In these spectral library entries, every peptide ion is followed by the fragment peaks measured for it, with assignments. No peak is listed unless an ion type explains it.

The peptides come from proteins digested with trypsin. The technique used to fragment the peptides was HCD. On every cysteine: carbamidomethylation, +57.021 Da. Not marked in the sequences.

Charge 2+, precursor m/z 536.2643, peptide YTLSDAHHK
136.076 | 100 <Y immonium>
694.324 | 63 <y6+>
807.409 | 58 <y7+>
237.124 | 53 <a2+>
265.119 | 38 <b2+>
110.072 | 29 <H immonium>
527.250 | 26 <parent-H2O++>
908.457 | 26 <y8+>
147.113 | 20 <y1+>
492.269 | 19 <y4+>
247.108 | 18 <b2-H2O+>
284.172 | 18 <y2+>
129.102 | 18 <y1-H2O+>
404.211 | 15 <y7++>
187.145 | 15 <int(TL-CO)>
130.087 | 15 <y1-NH3+>
266.162 | 14 <y2-H2O+>
607.291 | 13 <y5+>
676.322 | 10 <y6-H2O+>
421.230 | 10 <y3+>
789.391 | 8 <y7-H2O+>
454.735 | 8 <y8++>
411.162 | 7 <int(SDAH)>
215.138 | 7 <int(TL)>
Confidence: 99%

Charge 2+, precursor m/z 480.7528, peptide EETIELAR
488.282 | 100 <y4+>
702.414 | 54 <y6+>
359.240 | 37 <y3+>
601.366 | 32 <y5+>
187.144 | 26 <int(TI-CO)>
175.119 | 25 <y1+>
231.098 | 23 <a2+>
342.129 | 15 <b3-H2O+>
246.156 | 15 <y2+>
241.082 | 14 <b2-H2O+>
470.272 | 13 <y4-H2O+>
215.139 | 11 <int(TI)>
259.092 | 10 <b2+>
102.055 | 9 <a1+>
229.130 | 6 <y2-NH3+>
243.134 | 6 <int(IE)>
471.256 | 5 <y4-NH3+>
197.127 | 4 <int(TI-H2O)>
158.092 | 4 <y1-NH3+>
344.182 | 4 <int(ETI)>
831.461 | 3 <y7+>
455.214 | 3 <b4-H2O+>
342.213 | 3 <y3-NH3+>
360.140 | 2 <b3+>
301.186 | 2 <y5++>
813.442 | 2 <y7-H2O+>
684.407 | 2 <y6-H2O+>
112.087 | 1 <R-NH3 immonium>
185.128 | 1 <int(LA)>
Confidence: 99%

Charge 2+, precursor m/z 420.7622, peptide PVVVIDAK
169.133 | 100 <a2+>
197.128 | 53 <b2+>
218.150 | 51 <y2+>
644.396 | 50 <y6+>
129.102 | 30 <y1-H2O+>
147.112 | 24 <y1+>
199.144 | 23 <int(VV)>
333.176 | 22 <y3+>
296.196 | 22 <b3+>
446.258 | 21 <y4+>
545.327 | 20 <y5+>
743.465 | 18 <y7+>
171.149 | 11 <int(VV-CO)>
130.086 | 11 <y1-NH3+>
395.264 | 10 <b4+>
200.138 | 9 <y2-H2O+>
427.254 | 8 <int(VVID)>
328.186 | 8 <int(VID)>
298.211 | 6 <int(VVV)>
201.123 | 4 <y2-NH3+>
399.220 | 4 <int(VIDA)>
185.165 | 4 <int(VI-CO)>
229.118 | 4 <int(ID)>
300.154 | 3 <int(IDA)>
623.376 | 3 <b6+>
213.159 | 3 <int(VI)>
367.270 | 3 <a4+>
312.229 | 3 <int(VVI)>
626.387 | 2 <y6-H2O+>
315.167 | 2 <y3-H2O+>
Confidence: 99%

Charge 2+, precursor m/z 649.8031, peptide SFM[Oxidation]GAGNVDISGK
917.468 | 100 <y10+>
207.113 | 81 <a2+>
789.411 | 79 <y8+>
129.102 | 74 <y1-H2O+>
120.081 | 67 <F immonium>
291.166 | 59 <y3+>
147.113 | 58 <y1+>
519.278 | 31 <y5+>
860.455 | 30 <y9+>
235.107 | 29 <b2+>
204.134 | 28 <y2+>
130.086 | 20 <y1-NH3+>
1064.492 | 19 <y11+>
404.252 | 17 <y4+>
617.806 | 16 <parent-CH4SO++>
243.108 | 15 <int(AGN)>
186.087 | 12 <int(GAG)>
Confidence: 99%

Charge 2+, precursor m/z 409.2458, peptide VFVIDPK
244.166 | 100 <y2+>
147.113 | 67 <y1+>
120.081 | 65 <F immonium>
129.103 | 51 <y1-H2O+>
219.149 | 35 <a2+>
247.144 | 25 <b2+>
130.087 | 21 <y1-NH3+>
571.345 | 21 <y5+>
226.156 | 11 <y2-H2O+>
718.410 | 9 <y6+>
328.188 | 5 <int(VID)>
472.279 | 4 <y4+>
359.191 | 4 <y3+>
Confidence: 99%